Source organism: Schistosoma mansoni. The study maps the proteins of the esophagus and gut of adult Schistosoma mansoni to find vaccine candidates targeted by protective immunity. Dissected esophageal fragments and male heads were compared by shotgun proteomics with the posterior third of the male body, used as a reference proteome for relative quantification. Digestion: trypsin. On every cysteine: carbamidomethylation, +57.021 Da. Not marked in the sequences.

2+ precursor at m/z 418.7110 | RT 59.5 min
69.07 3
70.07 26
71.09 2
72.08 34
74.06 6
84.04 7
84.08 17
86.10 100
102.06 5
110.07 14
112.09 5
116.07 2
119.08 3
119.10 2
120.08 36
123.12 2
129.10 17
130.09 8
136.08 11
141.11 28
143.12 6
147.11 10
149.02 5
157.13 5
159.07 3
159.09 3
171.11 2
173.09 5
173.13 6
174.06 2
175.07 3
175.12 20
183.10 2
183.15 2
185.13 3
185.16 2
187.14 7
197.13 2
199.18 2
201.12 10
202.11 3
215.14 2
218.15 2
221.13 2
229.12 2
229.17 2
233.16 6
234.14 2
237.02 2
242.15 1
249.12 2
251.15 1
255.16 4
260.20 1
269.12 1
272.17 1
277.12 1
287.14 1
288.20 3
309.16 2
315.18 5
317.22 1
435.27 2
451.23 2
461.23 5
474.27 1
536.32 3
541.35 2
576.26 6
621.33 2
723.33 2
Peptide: LFAEDGGK
How sure: 70%
Other contenders: n/a
Observed mass: 835.407 Da
Peak identities: 147.11 y1; 723.33 y7; 461.23 b4; 576.26 b5; 129.10 y1-H2O; 130.09 y1-NH3; 233.16 a2; 84.04 Imm-E-H2O; 84.08 Imm-K-NH3; 86.10 Imm-L/I; 102.06 Imm-E; 120.08 Imm-F